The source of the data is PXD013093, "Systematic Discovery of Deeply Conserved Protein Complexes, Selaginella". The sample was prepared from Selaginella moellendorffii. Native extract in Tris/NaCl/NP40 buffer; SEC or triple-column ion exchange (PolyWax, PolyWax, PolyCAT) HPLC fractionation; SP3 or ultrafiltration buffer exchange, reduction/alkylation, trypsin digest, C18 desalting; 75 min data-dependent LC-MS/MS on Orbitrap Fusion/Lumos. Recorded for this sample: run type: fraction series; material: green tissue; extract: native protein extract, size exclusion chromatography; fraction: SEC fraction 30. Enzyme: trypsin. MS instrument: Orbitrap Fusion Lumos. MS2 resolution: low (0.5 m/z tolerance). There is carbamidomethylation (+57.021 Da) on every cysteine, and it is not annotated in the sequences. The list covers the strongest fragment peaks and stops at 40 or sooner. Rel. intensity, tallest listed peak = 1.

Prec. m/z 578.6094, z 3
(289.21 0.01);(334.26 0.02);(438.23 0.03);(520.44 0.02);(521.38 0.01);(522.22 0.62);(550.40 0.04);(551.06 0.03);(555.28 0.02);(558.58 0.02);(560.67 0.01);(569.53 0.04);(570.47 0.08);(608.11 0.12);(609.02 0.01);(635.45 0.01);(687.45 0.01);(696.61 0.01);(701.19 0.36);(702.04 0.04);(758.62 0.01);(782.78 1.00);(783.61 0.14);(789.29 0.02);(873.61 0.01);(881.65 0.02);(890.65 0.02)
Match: AVYWDPETGKEDPAR
Chance of being right: 0.90
Chemical formula: C77H112N20O26 | Monoisotopic mass: 1732.8057 Da | Precursor error: +0.4 ppm | Species: Selaginella moellendorffii | Measured neutral mass: 1732.806 Da | Order taken from the database: A1-V2, P6-R15
Marked peaks:
y13³⁺: 522.22
y10²⁺: 550.40
y5-H2O: 569.53
y5-NH3: 570.47
y11²⁺: 608.11
y12²⁺: 701.19
y13²⁺: 782.78